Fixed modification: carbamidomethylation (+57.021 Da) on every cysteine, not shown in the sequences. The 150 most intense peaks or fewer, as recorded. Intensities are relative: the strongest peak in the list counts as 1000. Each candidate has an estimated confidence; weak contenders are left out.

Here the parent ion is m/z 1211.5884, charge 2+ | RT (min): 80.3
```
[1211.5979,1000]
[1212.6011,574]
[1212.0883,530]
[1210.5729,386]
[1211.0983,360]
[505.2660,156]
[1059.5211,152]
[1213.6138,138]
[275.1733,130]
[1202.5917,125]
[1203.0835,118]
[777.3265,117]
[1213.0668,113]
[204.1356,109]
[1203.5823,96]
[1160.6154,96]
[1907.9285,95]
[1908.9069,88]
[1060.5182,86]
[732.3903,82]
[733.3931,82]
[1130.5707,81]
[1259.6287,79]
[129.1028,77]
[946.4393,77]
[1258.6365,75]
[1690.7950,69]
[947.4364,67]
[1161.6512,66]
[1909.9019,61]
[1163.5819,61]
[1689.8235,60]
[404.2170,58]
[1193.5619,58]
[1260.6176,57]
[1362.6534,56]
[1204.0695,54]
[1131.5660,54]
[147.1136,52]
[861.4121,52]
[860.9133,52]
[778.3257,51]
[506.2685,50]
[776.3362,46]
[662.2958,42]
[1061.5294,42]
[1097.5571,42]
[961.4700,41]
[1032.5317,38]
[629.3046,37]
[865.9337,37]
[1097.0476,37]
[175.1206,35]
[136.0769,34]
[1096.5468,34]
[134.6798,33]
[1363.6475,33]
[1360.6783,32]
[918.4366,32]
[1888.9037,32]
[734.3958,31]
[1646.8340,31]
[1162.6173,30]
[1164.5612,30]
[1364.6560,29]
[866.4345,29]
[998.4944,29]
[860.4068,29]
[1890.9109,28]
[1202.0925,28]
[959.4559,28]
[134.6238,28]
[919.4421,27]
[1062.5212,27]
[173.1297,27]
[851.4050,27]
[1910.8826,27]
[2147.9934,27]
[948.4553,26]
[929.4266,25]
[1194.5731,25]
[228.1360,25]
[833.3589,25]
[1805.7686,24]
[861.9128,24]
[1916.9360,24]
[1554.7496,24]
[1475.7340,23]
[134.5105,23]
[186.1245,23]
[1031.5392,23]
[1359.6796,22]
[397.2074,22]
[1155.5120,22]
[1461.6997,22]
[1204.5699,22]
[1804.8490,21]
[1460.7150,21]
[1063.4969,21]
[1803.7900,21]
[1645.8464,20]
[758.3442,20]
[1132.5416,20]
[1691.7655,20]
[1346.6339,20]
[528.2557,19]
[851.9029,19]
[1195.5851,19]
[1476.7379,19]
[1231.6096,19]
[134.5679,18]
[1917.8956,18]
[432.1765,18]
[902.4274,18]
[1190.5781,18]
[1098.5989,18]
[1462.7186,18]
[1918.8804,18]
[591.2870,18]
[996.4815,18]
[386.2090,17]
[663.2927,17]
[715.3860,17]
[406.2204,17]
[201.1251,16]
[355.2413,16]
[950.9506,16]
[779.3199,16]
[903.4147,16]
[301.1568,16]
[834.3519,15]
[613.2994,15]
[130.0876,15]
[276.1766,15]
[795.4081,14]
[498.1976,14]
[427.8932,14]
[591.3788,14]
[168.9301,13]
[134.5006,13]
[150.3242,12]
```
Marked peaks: 147.1136: y1 +K, 204.1356: y2 +G, 275.1733: y3 +A, 404.2170: y4 +E, 505.2660: y5 +T, 732.3903: y7 +NI, 961.4700: y9 +ND, 1163.5819: y11 +TT, 1362.6534: y13 +AQ, 1475.7340: y14 +I, 1645.8464: y16 +GI, 1096.5468: y20 2+, 662.2958: b5, 776.3362: b6 +N, 833.3589: b7 +G, 946.4393: b8 +I, 1059.5211: b9 +I, 1130.5707: b10 +A, 1258.6365: b11 +Q, 1359.6796: b12 +T, 1460.7150: b13 +T, 1689.8235: b15 +ND, 902.4274: b16 2+ +N, 1916.9360: b17 +I, 129.1028: y1-H2O, 130.0876: y1-NH3, 186.1245: y2-H2O, 386.2090: y4-H2O, 1888.9037: y18-H2O, 498.1976: b4-NH3, 929.4266: b8-NH3, 1031.5392: a9, 1202.0925: parent-H2O 2+, 1202.5917: parent-NH3 2+, 1211.0983: parent 2+, 228.1360: NI internal, 432.1765: TTND internal, 276.1766: y3 isotope, 506.2685: y5 isotope, 733.3931: y7 isotope, 734.3958: y7 2nd isotope, 947.4364: b8 isotope, 1060.5182: b9 isotope, 1061.5294: b9 2nd isotope, 1097.0476: y20 2+ isotope, 1097.5571: y20 2+ 2nd isotope, 1131.5660: b10 isotope, 1203.0835: parent-NH3 2+ isotope, 1203.5823: parent-NH3 2+ 2nd isotope, 1211.5979: parent 2+ isotope, 1360.6783: b12 isotope, 1363.6475: y13 isotope, 1364.6560: y13 2nd isotope, 1476.7379: y14 isotope
Rank 1: NDREFNGIIAQTTNDNITEAGK picked at isotope +1 0.40; or NDREFNGIIAQTTN[Deamidated]DNITEAGK 0.30

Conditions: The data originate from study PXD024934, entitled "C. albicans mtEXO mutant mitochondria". The specimen is from Candida albicans. The protease here was trypsin. The instrument was LTQ Orbitrap Elite, and the fragmentation method was HCD.